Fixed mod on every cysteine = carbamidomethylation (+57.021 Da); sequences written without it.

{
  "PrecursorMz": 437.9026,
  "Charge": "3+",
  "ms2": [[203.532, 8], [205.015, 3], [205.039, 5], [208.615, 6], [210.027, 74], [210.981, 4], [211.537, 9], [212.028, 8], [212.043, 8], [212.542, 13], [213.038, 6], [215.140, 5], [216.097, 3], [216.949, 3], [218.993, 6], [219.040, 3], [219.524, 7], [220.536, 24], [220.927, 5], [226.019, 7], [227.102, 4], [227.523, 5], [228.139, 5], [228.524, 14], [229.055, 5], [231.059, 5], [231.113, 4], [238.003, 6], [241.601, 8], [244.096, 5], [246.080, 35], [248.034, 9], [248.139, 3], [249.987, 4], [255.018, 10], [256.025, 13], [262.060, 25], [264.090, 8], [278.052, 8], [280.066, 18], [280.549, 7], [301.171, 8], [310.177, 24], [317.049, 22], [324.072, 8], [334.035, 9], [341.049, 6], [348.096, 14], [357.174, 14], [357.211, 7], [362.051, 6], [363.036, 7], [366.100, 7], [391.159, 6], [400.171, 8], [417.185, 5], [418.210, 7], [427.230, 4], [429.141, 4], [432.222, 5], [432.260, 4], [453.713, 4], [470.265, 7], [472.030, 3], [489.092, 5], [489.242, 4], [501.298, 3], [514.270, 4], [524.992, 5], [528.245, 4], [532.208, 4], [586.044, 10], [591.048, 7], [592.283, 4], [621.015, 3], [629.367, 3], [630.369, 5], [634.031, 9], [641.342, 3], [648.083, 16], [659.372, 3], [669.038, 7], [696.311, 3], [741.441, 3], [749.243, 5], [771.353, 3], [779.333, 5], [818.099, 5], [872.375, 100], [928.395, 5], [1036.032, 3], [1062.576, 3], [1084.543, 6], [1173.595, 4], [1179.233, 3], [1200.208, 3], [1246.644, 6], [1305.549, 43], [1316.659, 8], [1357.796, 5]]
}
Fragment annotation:
310.177  y2
771.353  y6
1084.543  y9
357.211  b3
432.222  p-NH3+++
Match: VKEALANEFYK
Est. probability: 85%
PTMs: none | Error: -0.8 ppm | Bonds covered: 4 of 10 | From protein: Galactokinase (GAL1, P04385) | Residues: 489-499 | Taxon: Saccharomyces cerevisiae | Observed mass: 1310.686 Da | Order not shown by the fragments: V1-K2, A4-L5, A6-F9, Y10-K11

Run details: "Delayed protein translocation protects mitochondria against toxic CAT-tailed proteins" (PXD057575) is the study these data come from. Source organism: Saccharomyces cerevisiae. Sample details: material: cells; treatment: GFP-Trap pull-down of NS-mtGFP; medium: SLac-Ura with 0.5% galactose; time: 20 h growth; extract: on-bead tryptic digest. Digestion of the proteins employed trypsin. Analysis was carried out on impact II. Charge deconvolution was applied to those fragments whose charge was readable.